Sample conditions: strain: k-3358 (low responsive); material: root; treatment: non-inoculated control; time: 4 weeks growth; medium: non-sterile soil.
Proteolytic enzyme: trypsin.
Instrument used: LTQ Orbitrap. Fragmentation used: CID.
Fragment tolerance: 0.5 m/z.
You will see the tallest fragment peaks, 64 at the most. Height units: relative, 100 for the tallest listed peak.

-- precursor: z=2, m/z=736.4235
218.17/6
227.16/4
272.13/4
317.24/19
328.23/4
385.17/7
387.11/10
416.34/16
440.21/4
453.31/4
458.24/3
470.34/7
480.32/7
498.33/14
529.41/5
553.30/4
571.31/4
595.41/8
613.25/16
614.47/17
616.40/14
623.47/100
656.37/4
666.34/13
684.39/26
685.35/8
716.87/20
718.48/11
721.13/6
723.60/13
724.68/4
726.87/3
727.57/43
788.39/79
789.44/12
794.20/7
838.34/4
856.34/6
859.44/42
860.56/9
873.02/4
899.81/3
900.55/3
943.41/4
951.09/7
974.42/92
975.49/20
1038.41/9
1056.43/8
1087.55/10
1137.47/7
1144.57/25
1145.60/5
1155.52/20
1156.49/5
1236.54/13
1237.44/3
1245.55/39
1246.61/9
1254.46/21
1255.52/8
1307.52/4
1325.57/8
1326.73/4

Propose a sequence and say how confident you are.
LITGLDAGDSIVVAK
Probability correct: 99%
Lower-ranked matches: none close

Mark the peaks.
{"218.17": "y2", "317.24": "y3", "416.34": "y4", "529.41": "y5", "616.40": "y6", "788.39": "y8", "859.44": "y9", "974.42": "y10", "1087.55": "y11", "1144.57": "y12", "1245.55": "y13", "623.47": "y13^2", "227.16": "b2", "328.23": "b3", "385.17": "b4", "498.33": "b5", "613.25": "b6", "684.39": "b7", "856.34": "b9", "943.41": "b10", "1056.43": "b11", "1155.52": "b12", "1254.46": "b13", "1325.57": "b14", "614.47": "y13-H2O^2", "480.32": "b5-H2O", "595.41": "b6-H2O", "666.34": "b7-H2O", "838.34": "b9-H2O", "1038.41": "b11-H2O", "1137.47": "b12-H2O", "1236.54": "b13-H2O", "1307.52": "b14-H2O", "470.34": "a5", "656.37": "a7", "727.57": "precursor-H2O^2", "685.35": "b7 iso1", "789.44": "y8 iso1", "860.56": "y9 iso1", "975.49": "y10 iso1", "1145.60": "y12 iso1", "1156.49": "b12 iso1", "1237.44": "b13-H2O iso1", "1246.61": "y13 iso1", "1255.52": "b13 iso1", "1326.73": "b14 iso1"}

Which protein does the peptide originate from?
Phosphoenolpyruvate carboxylase (P51062, Pisum sativum), residues 81 to 95; number of other genes with the same peptide: 1.

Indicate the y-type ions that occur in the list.
y2, y3, y4, y5, y6, y8, y9, y10, y11, y12 and y13.

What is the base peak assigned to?
The peak at m/z 623.47 is assigned to y13^2, which represents the last 13 residues (TGLDAGDSIVVAK), charge 2+.

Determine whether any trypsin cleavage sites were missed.
Zero.